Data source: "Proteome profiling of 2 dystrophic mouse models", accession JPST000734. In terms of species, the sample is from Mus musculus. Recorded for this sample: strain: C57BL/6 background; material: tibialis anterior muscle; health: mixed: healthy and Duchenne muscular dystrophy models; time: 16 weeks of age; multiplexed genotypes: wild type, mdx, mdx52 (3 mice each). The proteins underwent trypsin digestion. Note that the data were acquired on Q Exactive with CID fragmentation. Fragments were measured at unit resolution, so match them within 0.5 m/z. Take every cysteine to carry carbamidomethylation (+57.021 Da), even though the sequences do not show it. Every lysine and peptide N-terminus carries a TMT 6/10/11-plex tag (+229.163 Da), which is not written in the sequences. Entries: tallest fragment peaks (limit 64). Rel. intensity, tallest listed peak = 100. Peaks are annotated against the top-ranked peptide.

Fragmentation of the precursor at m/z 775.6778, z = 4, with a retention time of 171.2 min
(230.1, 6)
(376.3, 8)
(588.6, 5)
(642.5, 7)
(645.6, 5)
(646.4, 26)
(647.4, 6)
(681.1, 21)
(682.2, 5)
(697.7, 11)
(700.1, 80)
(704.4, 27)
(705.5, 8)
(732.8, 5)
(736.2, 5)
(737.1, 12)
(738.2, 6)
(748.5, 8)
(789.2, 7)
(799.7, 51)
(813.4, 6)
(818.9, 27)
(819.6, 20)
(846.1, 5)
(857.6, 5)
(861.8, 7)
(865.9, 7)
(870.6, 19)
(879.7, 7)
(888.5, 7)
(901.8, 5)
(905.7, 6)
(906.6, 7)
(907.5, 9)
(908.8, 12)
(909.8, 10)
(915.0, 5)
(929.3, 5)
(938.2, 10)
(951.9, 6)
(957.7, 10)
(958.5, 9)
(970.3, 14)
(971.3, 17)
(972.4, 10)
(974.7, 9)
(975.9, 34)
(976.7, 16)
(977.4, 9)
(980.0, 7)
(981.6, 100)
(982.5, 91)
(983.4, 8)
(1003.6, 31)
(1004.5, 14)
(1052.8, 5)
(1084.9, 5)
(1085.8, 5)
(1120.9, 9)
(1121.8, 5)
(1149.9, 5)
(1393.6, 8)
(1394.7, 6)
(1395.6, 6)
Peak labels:
376.3	y1
645.6	y7 2+
646.4	b4
647.4	b4 13C
681.1	b8 2+ or y8 2+
700.1	y12 3+
704.4	y4
705.5	y4 13C
789.2	y10 2+
799.7	b15 3+
818.9	y15 3+
819.6	y5
870.6	b11 2+ or y11 2+
888.5	b6
1003.6	b7
1004.5	b7 13C
Putative peptide: GTE(me)DELDKYSEALKDAQEK [about even, 60%]; GTED(me)ELDKYSEALKDAQEK [less likely, 15%]; GTEDE(me)LDKYSEALKDAQEK [less likely, 5%]
Precursor neutral mass: 3098.682 Da